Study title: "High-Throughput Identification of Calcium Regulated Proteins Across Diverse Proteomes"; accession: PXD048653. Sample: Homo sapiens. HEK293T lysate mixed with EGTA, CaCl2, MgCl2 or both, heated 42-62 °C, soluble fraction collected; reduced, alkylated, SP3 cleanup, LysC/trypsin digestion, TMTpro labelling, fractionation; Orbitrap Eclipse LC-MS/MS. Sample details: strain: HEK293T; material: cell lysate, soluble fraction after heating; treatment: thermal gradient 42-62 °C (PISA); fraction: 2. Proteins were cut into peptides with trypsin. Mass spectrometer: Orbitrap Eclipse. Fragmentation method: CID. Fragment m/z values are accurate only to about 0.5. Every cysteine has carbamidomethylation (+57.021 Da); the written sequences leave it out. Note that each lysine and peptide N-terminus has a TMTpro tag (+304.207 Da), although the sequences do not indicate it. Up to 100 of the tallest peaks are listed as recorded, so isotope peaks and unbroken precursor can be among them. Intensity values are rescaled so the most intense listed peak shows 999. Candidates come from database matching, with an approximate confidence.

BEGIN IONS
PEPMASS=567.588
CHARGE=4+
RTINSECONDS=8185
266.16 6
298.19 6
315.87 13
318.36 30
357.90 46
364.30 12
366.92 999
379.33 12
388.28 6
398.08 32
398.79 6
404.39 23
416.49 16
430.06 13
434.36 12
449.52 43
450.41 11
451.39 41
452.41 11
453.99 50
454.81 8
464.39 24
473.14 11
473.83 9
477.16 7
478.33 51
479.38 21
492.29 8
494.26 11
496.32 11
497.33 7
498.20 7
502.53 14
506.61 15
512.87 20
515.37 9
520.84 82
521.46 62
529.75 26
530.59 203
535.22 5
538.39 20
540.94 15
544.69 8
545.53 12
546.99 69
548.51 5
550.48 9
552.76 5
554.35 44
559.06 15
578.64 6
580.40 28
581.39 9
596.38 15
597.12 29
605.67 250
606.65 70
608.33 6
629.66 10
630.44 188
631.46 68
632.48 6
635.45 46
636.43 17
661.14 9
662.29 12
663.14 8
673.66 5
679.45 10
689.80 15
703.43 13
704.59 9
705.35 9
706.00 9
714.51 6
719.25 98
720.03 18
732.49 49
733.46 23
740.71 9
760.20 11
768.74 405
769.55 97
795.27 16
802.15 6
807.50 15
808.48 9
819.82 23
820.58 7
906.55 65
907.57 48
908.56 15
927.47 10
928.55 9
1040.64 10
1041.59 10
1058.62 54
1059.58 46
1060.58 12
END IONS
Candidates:
1) EPVPMSLPPALVPPSK, high, 99%
Modifications: only the fixed ones
Theoretical neutral mass: 2266.3256 Da
Bonds covered: 7 of 15
Protein's organism: Homo sapiens
Measured neutral mass: 2266.323 Da
Fragment annotation: y4++ 366.92; b12++ 768.74; y9++ 605.67; b3 630.44; b11++ 719.25; b7-H2O++ 520.84; b3 isotope 631.46; b7 1058.62; y4 732.49; y3 635.45; b7 isotope 1059.58; y1 451.39; y3++ 318.36; y4 isotope 733.46; y2 538.39; y3 isotope 636.43; y1 isotope 452.41